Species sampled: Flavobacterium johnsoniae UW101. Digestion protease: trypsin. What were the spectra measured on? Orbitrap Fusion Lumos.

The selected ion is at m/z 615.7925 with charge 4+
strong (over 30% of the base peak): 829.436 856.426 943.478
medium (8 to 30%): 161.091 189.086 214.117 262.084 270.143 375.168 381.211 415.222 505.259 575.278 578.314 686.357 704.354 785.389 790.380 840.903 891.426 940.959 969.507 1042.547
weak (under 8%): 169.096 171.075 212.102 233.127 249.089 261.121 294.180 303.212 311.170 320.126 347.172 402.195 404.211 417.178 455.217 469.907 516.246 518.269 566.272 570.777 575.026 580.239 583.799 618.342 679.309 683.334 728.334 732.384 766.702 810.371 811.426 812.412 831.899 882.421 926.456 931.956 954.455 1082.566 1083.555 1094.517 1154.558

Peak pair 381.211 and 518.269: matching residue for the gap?
A difference of 137.058 is observed; it matches histidine (H), residue mass 137.059.

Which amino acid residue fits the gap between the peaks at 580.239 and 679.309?
The gap equals 99.070 and corresponds to valine (V), which has a residue mass of 99.068.

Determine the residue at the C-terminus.
Lysine (K).

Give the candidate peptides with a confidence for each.
  YPATM(+15.99)VTTGDHDDRVVPAHSFK (prob. 99%)

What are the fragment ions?
a2 = 233.127 | b2 = 261.121 | internal-PAT = 270.143 | y2 = 294.180 | internal-ATM(+15.99) = 320.126 | y3 = 381.211 | internal-PATM(+15.99) = 417.178 | y12(3+) = 469.907 | b5-64 = 516.246 | y4 = 518.269 | y21(4+) = 575.026 | y21(4+) M+1 = 575.278 | y10(2+) = 578.314 | b5 = 580.239 | b6 = 679.309 | y6 = 686.357 | y12(2+) = 704.354 | y14(2+) = 790.380 | y15-18(2+) = 831.899 | y15(2+) = 840.903 | y16-18(2+) = 882.421 | y16(2+) = 891.426 | y17-18(2+) = 931.956 | y17(2+) = 940.959